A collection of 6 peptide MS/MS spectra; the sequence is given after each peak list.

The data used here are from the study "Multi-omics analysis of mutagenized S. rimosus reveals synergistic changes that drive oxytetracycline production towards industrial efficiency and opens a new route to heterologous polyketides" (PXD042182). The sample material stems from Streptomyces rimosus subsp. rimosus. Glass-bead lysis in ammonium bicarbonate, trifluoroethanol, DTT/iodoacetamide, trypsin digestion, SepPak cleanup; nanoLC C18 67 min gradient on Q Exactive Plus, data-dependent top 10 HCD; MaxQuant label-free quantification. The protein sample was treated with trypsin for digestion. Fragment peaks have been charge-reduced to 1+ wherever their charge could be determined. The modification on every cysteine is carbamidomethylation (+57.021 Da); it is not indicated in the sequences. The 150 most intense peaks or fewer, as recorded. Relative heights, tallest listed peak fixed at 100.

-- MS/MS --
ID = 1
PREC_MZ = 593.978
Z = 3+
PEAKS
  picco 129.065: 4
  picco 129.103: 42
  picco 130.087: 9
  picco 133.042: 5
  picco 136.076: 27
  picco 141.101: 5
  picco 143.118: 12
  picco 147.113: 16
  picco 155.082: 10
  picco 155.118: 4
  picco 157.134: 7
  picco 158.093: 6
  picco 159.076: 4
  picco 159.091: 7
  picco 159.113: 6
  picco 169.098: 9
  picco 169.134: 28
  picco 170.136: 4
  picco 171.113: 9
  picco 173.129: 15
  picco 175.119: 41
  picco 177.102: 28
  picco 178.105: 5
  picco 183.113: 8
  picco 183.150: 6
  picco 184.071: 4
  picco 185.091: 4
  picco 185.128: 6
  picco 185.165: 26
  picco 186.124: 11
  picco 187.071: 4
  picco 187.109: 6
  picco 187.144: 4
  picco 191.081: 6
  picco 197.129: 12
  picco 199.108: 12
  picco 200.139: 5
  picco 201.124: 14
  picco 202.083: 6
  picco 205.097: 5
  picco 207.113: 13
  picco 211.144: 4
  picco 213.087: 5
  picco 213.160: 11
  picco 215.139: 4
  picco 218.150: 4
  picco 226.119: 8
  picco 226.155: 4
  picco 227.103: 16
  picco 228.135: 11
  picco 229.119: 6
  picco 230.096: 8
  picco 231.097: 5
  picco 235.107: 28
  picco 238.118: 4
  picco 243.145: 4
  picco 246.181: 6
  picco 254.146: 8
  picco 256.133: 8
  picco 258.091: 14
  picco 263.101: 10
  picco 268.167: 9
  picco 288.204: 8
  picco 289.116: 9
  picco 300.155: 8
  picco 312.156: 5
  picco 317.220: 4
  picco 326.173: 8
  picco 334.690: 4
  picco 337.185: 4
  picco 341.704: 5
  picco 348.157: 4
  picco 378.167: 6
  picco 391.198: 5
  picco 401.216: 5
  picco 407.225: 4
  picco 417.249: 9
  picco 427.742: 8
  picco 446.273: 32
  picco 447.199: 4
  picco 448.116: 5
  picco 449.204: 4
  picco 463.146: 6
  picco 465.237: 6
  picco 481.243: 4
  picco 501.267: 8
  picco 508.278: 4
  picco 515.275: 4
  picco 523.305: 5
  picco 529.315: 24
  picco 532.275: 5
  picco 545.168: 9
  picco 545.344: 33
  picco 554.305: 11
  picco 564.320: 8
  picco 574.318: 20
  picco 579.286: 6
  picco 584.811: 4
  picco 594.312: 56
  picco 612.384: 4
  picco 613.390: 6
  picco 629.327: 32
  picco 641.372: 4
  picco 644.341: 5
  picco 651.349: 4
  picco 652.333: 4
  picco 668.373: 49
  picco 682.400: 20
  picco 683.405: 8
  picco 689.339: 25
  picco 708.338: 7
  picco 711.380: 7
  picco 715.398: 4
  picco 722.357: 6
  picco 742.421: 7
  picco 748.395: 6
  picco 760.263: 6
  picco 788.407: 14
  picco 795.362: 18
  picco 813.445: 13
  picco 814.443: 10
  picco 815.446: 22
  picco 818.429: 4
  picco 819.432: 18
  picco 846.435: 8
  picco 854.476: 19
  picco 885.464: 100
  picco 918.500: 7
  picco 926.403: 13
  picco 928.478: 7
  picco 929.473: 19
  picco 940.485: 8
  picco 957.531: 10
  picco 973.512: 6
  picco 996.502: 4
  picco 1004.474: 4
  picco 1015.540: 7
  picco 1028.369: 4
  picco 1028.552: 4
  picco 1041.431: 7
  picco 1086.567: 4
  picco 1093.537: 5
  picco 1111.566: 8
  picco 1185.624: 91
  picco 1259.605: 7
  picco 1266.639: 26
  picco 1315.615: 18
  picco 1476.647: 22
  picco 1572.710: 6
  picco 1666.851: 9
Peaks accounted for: {"147.113": "y1 +K", "218.150": "y2 +A", "417.249": "y5 +GAA", "564.320": "y6 +F", "711.380": "y7 +F", "1266.639": "y12", "1666.851": "y17", "201.124": "b2 +IS", "129.103": "y1-H2O", "130.087": "y1-NH3", "200.139": "y2-H2O", "183.113": "b2-H2O", "254.146": "b3-H2O", "173.129": "a2"}
Suggested sequence: ISAGGKPEDLTFFGAAAK
Confidence: fairly high, 90%
Elemental formula: C81H126N20O25 | Calculated mass: 1778.9203 Da | Bond coverage: 8 of 17 | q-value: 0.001 | Taxon: Streptomyces rimosus | Residues whose order the peaks leave open: A3-K6, P7-T11, G14-A16

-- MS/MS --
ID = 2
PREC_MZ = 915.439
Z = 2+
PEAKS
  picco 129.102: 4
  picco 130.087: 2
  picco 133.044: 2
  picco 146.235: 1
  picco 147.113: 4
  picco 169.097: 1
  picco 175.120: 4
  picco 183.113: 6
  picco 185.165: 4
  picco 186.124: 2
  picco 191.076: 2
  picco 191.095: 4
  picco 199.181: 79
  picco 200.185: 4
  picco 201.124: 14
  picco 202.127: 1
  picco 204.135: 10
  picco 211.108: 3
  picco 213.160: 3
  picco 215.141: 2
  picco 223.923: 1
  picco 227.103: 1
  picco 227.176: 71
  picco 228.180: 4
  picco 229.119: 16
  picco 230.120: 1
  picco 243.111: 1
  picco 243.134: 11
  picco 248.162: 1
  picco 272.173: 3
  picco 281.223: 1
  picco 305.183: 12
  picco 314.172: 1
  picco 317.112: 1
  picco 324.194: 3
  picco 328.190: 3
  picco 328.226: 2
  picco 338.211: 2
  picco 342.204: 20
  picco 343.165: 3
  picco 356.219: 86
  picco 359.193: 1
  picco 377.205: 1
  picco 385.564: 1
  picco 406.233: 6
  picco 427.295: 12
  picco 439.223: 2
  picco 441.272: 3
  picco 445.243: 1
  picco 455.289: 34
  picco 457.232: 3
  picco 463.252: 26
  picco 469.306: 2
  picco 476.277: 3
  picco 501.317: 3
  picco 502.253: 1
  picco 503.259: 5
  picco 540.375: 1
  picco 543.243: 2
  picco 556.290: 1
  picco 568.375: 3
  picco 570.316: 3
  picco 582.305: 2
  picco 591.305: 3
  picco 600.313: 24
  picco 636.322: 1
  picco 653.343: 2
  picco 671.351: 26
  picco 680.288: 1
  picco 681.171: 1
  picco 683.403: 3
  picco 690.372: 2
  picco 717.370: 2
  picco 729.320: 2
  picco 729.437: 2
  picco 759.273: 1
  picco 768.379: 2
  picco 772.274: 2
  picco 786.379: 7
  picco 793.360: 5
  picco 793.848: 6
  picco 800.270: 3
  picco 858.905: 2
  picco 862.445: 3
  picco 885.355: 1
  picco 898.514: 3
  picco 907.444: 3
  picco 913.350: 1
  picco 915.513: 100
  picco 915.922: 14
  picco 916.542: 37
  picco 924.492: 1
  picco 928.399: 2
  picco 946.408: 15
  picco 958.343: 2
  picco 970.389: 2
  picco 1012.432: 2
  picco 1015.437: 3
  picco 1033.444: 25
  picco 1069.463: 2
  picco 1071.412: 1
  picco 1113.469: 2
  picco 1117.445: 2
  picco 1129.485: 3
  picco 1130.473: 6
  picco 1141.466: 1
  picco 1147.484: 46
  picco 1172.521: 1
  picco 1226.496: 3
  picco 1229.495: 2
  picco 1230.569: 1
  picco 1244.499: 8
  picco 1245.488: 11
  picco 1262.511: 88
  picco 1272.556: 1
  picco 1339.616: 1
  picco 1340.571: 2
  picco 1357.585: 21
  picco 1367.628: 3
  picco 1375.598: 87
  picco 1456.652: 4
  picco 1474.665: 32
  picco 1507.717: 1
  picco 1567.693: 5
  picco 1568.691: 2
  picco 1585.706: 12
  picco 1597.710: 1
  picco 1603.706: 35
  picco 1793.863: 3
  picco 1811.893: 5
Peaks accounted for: {"147.113": "y1 +K", "204.135": "y2 +G", "305.183": "y3 +T", "406.233": "y4 +T", "463.252": "y5 +G", "600.313": "y6 +H", "671.351": "y7 +A", "786.379": "y8 +D", "946.408": "y9 +C", "1033.444": "y10 +S", "1147.484": "y11 +N", "1262.511": "y12 +D", "1375.598": "y13 +L", "1474.665": "y14 +V", "1603.706": "y15 +E", "858.905": "y16 2+ +I", "227.176": "b2 +LI", "356.219": "b3 +E", "455.289": "b4 +V", "568.375": "b5 +L", "683.403": "b6 +D", "1230.569": "b11", "1367.628": "b12 +H", "129.102": "y1-H2O", "130.087": "y1-NH3", "186.124": "y2-H2O", "445.243": "y5-H2O", "582.305": "y6-H2O", "653.343": "y7-H2O", "928.399": "y9-H2O", "1015.437": "y10-H2O", "1129.485": "y11-H2O", "1244.499": "y12-H2O", "1245.488": "y12-NH3", "1357.585": "y13-H2O", "1456.652": "y14-H2O", "729.320": "y14-NH3 2+", "1585.706": "y15-H2O", "793.360": "y15-H2O 2+", "793.848": "y15-NH3 2+", "338.211": "b3-H2O", "199.181": "a2", "328.226": "a3", "427.295": "a4", "540.375": "a5", "185.165": "internal VL-CO", "201.124": "internal EV-CO", "211.108": "internal EV-H2O", "213.160": "internal VL", "215.141": "internal IE-CO", "229.119": "internal EV", "243.134": "internal IE", "317.112": "internal DNS", "324.194": "internal IEV-H2O", "328.190": "internal VLD", "342.204": "internal IEV", "343.165": "internal LDN", "457.232": "internal EVLD", "133.044": "imm C(cam)", "200.185": "a2 iso1", "202.127": "internal EV-CO iso1", "228.180": "b2 iso1", "230.120": "internal EV iso1"}
Suggested sequence: LIEVLDNSCDAHGTTGK
Confidence: high, 99%
Elemental formula: C75H124N22O29S | Calculated mass: 1828.8625 Da | Bond coverage: 16 of 16 | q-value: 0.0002 | Taxon: Streptomyces rimosus | Residues whose order the peaks leave open: none

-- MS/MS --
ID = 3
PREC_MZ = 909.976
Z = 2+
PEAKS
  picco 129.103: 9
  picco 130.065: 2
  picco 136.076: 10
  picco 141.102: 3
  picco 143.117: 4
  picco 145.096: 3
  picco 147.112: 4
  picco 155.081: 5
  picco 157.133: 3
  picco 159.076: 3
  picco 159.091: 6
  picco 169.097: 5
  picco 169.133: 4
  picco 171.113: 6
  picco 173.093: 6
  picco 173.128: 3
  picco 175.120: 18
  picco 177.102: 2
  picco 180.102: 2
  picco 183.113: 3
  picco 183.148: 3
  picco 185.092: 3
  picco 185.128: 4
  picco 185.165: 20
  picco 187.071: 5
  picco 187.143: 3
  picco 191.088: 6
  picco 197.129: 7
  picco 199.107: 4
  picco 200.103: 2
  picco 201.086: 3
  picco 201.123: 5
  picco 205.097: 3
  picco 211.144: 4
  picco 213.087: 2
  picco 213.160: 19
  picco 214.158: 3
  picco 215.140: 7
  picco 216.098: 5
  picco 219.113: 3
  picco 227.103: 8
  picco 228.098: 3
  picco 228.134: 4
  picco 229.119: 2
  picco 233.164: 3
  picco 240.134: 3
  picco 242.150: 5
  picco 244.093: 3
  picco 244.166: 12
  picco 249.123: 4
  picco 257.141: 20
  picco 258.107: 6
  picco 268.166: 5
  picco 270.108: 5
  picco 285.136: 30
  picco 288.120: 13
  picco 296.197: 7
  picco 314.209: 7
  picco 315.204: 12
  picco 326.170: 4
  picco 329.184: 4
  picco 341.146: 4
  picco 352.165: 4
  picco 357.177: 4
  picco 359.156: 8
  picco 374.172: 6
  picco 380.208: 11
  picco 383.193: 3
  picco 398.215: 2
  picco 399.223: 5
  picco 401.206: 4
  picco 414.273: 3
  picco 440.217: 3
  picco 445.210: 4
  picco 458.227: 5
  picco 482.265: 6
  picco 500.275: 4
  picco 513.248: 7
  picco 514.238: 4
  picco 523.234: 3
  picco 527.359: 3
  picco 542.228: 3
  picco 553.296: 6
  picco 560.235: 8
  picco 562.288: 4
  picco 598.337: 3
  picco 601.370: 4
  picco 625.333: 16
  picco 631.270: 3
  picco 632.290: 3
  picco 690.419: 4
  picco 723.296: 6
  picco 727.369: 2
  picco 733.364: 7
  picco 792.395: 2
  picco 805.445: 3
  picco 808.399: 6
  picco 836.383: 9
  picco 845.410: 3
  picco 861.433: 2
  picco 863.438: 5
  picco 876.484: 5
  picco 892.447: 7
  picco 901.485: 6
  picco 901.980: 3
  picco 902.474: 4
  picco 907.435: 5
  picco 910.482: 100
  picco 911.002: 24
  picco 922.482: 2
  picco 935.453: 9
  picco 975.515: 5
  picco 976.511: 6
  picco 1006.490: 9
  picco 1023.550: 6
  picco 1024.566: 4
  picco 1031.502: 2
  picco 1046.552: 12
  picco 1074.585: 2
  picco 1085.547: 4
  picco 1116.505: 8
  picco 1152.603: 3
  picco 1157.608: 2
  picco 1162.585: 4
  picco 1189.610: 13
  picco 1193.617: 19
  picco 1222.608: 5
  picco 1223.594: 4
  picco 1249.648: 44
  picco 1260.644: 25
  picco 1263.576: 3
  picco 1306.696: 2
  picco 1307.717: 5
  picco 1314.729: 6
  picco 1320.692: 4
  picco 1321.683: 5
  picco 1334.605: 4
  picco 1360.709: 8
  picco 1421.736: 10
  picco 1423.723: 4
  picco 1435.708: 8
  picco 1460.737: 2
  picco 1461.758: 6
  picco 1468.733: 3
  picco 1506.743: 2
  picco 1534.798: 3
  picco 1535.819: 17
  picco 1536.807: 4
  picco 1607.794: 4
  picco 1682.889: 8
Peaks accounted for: {"175.120": "y1 +R", "601.370": "y5", "1046.552": "y9", "1193.617": "y10 +F", "1306.696": "y11 +L", "1421.736": "y12 +D", "285.136": "b2 +HF", "513.248": "b4 +ID", "380.208": "b3-H2O", "1085.547": "b9-H2O", "257.141": "a2"}
Suggested sequence: HFIDLFTTQDLEALR
Confidence: high, 99%
Elemental formula: C83H127N21O25 | Calculated mass: 1817.9312 Da | Bond coverage: 7 of 14 | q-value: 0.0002 | Taxon: Streptomyces rimosus | Residues whose order the peaks leave open: H1-F2, T7-D10, L11-L14

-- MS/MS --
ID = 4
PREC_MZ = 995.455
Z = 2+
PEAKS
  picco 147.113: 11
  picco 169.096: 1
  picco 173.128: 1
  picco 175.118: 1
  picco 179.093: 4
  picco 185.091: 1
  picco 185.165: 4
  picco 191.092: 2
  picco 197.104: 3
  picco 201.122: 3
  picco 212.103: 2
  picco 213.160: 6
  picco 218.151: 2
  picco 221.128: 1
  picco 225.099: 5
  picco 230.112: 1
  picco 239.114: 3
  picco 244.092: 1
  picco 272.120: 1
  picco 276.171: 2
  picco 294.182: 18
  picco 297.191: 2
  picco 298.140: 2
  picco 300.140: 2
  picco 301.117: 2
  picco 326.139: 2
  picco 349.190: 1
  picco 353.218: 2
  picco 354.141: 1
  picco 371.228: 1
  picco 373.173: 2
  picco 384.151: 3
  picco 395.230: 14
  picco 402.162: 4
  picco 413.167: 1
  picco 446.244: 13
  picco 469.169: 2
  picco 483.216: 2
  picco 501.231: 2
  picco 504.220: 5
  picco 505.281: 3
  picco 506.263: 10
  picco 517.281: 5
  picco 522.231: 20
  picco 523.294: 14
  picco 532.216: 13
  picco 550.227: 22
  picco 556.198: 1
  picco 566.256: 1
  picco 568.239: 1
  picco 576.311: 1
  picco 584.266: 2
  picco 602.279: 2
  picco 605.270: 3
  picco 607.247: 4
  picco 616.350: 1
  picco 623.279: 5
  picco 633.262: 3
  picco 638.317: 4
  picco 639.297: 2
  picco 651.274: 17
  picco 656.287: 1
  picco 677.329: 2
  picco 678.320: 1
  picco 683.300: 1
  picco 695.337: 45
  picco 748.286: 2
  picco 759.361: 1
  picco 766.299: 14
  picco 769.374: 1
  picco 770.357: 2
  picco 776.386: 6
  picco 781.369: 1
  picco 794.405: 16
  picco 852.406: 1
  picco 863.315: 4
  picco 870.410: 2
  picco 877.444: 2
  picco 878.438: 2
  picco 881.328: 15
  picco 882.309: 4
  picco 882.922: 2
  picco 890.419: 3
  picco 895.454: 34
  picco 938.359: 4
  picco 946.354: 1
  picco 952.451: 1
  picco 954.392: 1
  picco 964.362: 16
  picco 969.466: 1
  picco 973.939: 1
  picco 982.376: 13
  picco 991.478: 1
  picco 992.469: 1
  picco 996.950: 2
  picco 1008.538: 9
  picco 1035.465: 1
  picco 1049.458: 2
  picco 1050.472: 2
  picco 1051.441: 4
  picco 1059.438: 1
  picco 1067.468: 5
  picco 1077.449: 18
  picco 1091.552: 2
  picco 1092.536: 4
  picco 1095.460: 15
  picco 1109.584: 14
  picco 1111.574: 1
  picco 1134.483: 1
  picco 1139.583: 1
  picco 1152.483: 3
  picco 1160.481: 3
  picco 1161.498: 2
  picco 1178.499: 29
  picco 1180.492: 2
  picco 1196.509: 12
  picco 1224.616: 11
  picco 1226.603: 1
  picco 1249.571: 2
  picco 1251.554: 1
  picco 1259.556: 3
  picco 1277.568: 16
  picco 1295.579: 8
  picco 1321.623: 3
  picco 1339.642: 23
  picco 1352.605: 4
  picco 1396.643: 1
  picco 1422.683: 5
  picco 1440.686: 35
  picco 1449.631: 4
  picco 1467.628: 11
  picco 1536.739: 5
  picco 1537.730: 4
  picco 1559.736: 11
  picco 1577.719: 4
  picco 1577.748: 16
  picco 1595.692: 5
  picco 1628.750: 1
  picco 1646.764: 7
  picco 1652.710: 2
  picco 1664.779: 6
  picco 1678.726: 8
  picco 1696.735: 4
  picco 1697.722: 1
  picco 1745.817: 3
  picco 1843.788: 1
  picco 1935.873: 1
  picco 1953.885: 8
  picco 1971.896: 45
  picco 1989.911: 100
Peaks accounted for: {"147.113": "y1 +K", "294.182": "y2 +F", "395.230": "y3 +T", "523.294": "y4 +Q", "638.317": "y5 +D", "695.337": "y6 +G", "794.405": "y7 +V", "895.454": "y8 +T", "1008.538": "y9 +I", "1109.584": "y10 +T", "1224.616": "y11 +D", "1339.642": "y12 +D", "1440.686": "y13 +T", "1577.748": "y14 +H", "1664.779": "y15 +S", "326.139": "b3 +[Gln->pyro-Glu]-QDV", "413.167": "b4 +S", "550.227": "b5 +H", "651.274": "b6 +T", "766.299": "b7 +D", "881.328": "b8 +D", "982.376": "b9 +T", "1095.460": "b10 +I", "1196.509": "b11 +T", "1295.579": "b12 +V", "1352.605": "b13 +G", "1467.628": "b14 +D", "1595.692": "b15 +Q", "1696.735": "b16 +T", "1843.788": "b17 +F", "276.171": "y2-H2O", "505.281": "y4-H2O", "506.263": "y4-NH3", "677.329": "y6-H2O", "877.444": "y8-H2O", "1321.623": "y12-H2O", "1422.683": "y13-H2O", "1559.736": "y14-H2O", "1646.764": "y15-H2O", "532.216": "b5-H2O", "633.262": "b6-H2O", "748.286": "b7-H2O", "863.315": "b8-H2O", "964.362": "b9-H2O", "1077.449": "b10-H2O", "1178.499": "b11-H2O", "1277.568": "b12-H2O", "1678.726": "b16-H2O", "298.140": "a3", "522.231": "a5", "623.279": "a6", "1067.468": "a10", "1989.911": "parent", "173.128": "internal TV-CO", "197.104": "internal SH-CO", "201.122": "internal TV", "212.103": "internal QT-H2O", "225.099": "internal SH", "230.112": "internal QT", "239.114": "internal HT", "244.092": "internal DQ", "301.117": "internal GDQ", "354.141": "internal HTD", "371.228": "internal ITVG", "373.173": "internal TVGD", "402.162": "internal GDQT", "469.169": "internal HTDD"}
Suggested sequence: [Gln->pyro-Glu]-QDVSHTDDTITVGDQTFK
Confidence: high, 99%
Elemental formula: C84H128N22O34 | Calculated mass: 1988.8963 Da | Bond coverage: 15 of 17 | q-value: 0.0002 | Taxon: Streptomyces rimosus | Residues whose order the peaks leave open: Q1-V3

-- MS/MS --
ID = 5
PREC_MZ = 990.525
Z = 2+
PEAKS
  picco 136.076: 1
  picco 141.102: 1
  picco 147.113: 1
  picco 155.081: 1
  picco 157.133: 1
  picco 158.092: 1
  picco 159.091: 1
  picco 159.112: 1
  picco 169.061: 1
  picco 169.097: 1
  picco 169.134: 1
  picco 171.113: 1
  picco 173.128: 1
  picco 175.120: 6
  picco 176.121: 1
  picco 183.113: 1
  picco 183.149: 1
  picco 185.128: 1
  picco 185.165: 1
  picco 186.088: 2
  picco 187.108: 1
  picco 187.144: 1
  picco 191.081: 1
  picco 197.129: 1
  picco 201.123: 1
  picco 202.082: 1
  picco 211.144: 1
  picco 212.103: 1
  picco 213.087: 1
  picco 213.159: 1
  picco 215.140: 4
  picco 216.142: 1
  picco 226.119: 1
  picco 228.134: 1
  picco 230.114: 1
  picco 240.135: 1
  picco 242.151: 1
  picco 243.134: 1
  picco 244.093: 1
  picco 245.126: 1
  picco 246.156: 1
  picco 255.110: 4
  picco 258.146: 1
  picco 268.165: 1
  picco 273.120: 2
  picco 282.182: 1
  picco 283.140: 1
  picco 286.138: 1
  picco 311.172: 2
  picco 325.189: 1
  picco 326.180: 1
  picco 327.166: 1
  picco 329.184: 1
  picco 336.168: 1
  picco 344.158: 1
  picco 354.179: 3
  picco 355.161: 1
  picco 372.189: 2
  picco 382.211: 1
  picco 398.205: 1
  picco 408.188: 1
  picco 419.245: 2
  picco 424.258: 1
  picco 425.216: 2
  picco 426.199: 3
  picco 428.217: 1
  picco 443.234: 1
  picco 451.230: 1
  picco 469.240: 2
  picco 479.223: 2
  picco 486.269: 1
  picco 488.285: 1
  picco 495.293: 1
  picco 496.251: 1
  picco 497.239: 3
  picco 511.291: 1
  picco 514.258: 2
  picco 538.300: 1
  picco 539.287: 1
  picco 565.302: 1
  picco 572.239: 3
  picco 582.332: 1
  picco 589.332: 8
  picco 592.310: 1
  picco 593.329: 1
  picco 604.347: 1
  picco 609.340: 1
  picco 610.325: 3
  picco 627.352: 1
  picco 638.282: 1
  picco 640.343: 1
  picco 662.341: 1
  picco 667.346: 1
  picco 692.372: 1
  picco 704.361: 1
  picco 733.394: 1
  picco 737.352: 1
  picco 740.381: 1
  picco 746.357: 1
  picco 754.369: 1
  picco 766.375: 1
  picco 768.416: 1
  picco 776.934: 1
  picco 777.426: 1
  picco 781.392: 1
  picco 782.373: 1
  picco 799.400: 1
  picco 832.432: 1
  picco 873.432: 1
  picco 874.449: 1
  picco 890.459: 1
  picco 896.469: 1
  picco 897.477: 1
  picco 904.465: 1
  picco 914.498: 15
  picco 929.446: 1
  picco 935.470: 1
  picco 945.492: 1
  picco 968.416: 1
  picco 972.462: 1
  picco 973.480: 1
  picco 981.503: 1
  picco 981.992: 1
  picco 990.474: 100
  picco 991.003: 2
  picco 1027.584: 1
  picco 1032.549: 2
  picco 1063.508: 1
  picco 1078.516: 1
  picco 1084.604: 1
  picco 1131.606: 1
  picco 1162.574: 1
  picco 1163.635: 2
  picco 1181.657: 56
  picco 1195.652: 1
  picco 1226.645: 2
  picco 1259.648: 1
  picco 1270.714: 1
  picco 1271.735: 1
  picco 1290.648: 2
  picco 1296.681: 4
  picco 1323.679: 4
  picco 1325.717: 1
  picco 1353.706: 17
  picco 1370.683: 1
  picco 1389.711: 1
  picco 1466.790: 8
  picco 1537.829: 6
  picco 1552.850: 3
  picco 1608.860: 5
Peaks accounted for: {"175.120": "y1 +R", "488.285": "y4 +ALE", "589.332": "y5 +T", "704.361": "y6 +D", "914.498": "y8 +PL", "1027.584": "y9 +L", "1084.604": "y10 +G", "1181.657": "y11 +P", "1296.681": "y12 +D", "1353.706": "y13 +G", "1466.790": "y14 +L", "1537.829": "y15 +A", "1608.860": "y16 +A", "186.088": "b2 +AN", "273.120": "b3 +S", "372.189": "b4 +V", "627.352": "b7 +AAL", "799.400": "b9 +GD", "897.477": "y8-NH3", "582.332": "y11-H2O 2+", "169.061": "b2-NH3", "255.110": "b3-H2O", "354.179": "b4-H2O", "355.161": "b4-NH3", "425.216": "b5-H2O", "426.199": "b5-NH3", "496.251": "b6-H2O", "497.239": "b6-NH3", "609.340": "b7-H2O", "610.325": "b7-NH3", "667.346": "b8-NH3", "781.392": "b9-H2O", "782.373": "b9-NH3", "935.470": "b11-H2O", "158.092": "a2", "245.126": "a3", "155.081": "internal PG", "157.133": "internal AL-CO", "159.112": "internal SV-CO", "169.097": "internal SV-H2O", "171.113": "internal VA", "183.149": "internal LP-CO", "185.128": "internal AL", "187.108": "internal SV", "202.082": "internal NS", "211.144": "internal LP", "213.087": "internal DP", "215.140": "internal LE-CO", "240.135": "internal SVA-H2O", "242.151": "internal VAA", "243.134": "internal LE", "258.146": "internal SVA", "268.165": "internal PGL", "286.138": "internal LGD", "329.184": "internal SVAA", "593.329": "internal PGLPLD", "176.121": "y1 iso1", "216.142": "internal LE-CO iso1"}
Suggested sequence: ANSVAALGDPGLPLDTALER
Confidence: high, 98%
Elemental formula: C85H142N24O30 | Calculated mass: 1979.0324 Da | Bond coverage: 15 of 19 | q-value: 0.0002 | Taxon: Streptomyces rimosus | Residues whose order the peaks leave open: A1-N2, P13-L14, A17-E19

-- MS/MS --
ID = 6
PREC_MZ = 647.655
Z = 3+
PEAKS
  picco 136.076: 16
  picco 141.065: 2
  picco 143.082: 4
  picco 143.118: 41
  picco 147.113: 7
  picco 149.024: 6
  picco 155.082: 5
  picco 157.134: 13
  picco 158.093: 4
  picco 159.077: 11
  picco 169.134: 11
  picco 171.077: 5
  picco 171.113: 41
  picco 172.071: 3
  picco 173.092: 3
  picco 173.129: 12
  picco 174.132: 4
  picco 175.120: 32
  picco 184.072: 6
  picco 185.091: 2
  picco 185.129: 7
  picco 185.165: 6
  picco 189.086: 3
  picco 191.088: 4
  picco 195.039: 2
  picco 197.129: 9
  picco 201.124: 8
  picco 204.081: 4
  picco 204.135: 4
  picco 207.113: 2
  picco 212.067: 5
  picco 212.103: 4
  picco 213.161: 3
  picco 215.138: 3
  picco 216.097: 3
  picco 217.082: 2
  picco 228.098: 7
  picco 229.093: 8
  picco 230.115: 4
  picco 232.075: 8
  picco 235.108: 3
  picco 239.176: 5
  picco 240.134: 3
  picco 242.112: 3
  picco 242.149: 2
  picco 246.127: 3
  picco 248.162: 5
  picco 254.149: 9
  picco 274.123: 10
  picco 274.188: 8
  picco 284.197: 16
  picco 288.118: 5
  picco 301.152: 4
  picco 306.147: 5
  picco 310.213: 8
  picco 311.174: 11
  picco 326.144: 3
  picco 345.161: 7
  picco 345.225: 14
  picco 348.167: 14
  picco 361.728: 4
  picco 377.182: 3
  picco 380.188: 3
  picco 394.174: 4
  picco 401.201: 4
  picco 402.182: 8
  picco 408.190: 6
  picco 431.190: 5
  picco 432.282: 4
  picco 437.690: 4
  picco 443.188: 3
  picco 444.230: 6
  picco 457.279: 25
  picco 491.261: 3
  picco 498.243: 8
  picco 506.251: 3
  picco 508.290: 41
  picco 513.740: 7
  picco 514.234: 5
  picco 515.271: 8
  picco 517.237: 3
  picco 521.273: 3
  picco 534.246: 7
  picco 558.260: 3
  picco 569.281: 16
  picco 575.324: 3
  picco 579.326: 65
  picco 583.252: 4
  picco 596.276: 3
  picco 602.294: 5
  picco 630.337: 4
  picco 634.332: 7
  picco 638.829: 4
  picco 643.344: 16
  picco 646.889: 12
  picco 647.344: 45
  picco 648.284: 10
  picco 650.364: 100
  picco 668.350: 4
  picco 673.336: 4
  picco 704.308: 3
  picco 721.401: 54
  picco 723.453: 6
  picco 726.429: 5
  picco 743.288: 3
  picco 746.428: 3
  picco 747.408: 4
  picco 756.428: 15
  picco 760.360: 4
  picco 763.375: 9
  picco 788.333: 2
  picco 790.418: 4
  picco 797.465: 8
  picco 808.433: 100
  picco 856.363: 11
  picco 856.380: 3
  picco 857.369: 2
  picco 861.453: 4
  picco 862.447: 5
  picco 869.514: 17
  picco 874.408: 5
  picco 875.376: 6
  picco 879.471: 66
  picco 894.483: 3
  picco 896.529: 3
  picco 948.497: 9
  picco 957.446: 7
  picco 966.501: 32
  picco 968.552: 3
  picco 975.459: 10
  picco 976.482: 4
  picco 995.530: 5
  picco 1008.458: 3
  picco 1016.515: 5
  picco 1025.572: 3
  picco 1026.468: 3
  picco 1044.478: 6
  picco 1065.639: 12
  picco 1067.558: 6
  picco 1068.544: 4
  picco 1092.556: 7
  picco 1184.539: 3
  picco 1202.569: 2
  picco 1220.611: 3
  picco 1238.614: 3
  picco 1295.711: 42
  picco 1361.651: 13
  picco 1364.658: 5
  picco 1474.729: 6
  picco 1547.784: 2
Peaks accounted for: {"175.120": "y1 +R", "274.188": "y2 +V", "345.225": "y3 +A", "508.290": "y4 +Y", "579.326": "y5 +A", "650.364": "y6 +A", "721.401": "y7 +A", "808.433": "y8 +S", "879.471": "y9 +A", "966.501": "y10 +S", "1067.558": "y11 +T", "1238.614": "y13 +GN", "171.113": "b2 +AV", "284.197": "b3 +I", "444.230": "b4 +C", "515.271": "b5 +A", "602.294": "b6 +S", "874.408": "b9 +TGN", "975.459": "b10 +T", "158.093": "y1-NH3", "491.261": "y4-NH3", "790.418": "y8-H2O", "861.453": "y9-H2O", "862.447": "y9-NH3", "948.497": "y10-H2O", "1220.611": "y13-H2O", "957.446": "b10-H2O", "1044.478": "b11-H2O", "143.118": "a2", "141.065": "internal AS-H2O", "143.082": "internal AA", "159.077": "internal AS", "171.077": "internal ST-H2O", "172.071": "internal GN", "185.165": "internal VI-CO", "189.086": "internal ST", "204.081": "internal CA-CO", "207.113": "internal AY-CO", "212.103": "internal ASA-H2O", "213.161": "internal VI", "216.097": "internal NT", "230.115": "internal ASA", "232.075": "internal CA", "235.108": "internal AY", "246.127": "internal IC-CO", "274.123": "internal IC", "301.152": "internal ASAA", "306.147": "internal AAY", "345.161": "internal ICA", "377.182": "internal AAAY", "136.076": "imm Y"}
Suggested sequence: AVICASTGNTSASAAAYAVR
Confidence: high, 99%
Elemental formula: C80H133N25O29S | Calculated mass: 1939.9422 Da | Bond coverage: 17 of 19 | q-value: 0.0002 | Taxon: Streptomyces rimosus | Residues whose order the peaks leave open: A1-V2, G8-N9